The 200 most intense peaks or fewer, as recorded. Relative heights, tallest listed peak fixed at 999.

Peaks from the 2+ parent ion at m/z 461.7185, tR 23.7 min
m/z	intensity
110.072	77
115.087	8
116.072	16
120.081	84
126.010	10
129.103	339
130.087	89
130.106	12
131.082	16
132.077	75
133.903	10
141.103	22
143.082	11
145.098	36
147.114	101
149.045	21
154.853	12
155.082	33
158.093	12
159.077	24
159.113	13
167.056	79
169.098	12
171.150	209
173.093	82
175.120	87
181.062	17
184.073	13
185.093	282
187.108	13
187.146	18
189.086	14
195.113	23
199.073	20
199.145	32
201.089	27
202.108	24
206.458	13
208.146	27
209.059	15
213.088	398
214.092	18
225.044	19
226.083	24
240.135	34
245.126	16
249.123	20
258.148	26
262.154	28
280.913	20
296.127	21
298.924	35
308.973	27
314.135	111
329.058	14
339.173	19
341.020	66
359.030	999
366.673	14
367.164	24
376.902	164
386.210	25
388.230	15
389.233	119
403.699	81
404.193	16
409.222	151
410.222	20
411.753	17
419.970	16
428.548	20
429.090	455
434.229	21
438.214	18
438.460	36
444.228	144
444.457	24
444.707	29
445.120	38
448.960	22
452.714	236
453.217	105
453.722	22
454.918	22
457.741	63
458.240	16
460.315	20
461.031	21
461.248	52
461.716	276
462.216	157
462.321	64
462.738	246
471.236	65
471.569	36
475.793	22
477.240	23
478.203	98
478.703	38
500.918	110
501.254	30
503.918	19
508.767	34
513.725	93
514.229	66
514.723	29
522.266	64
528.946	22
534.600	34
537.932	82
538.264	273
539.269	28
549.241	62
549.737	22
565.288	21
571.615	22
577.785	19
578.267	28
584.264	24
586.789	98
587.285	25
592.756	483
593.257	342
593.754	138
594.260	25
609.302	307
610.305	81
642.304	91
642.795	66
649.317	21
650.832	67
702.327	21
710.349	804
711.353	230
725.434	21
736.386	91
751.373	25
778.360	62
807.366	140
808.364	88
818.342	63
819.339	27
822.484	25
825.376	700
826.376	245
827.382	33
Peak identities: 175.120 y1 +R | 262.154 y2 +S | 409.222 y3 +F | 538.264 y4 +E | 609.302 y5 +A | 710.349 y6 +T | 825.376 y7 +D | 213.088 b2 +PD | 314.135 b3 +T | 158.093 y1-NH3 | 245.126 y2-NH3 | 807.366 y7-H2O | 296.127 b3-H2O | 367.164 b4-H2O | 185.093 a2 | 452.714 parent-H2O 2+ | 461.716 parent 2+ | 120.081 F immonium | 214.092 b2 isotope | 410.222 y3 isotope | 453.217 parent-H2O 2+ isotope | 453.722 parent-H2O 2+ 2nd isotope | 462.216 parent 2+ isotope | 539.269 y4 isotope | 610.305 y5 isotope | 711.353 y6 isotope | 808.364 y7-H2O isotope | 826.376 y7 isotope | 827.382 y7 2nd isotope
Proposed peptide: PDTAEFSR
Match probability: 99%
Other candidates: none close
Mods: none
Calculated mass: 921.4192 Da
Error: +3.5 ppm
Share of listed intensity explained: 40%
Protein match: Neuroendocrine protein 7B2 (SCG5, P05408)
Residues: 135-142
Stretches of unproven order: none

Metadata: The sample comes from Homo sapiens. Note that fragmentation was by HCD.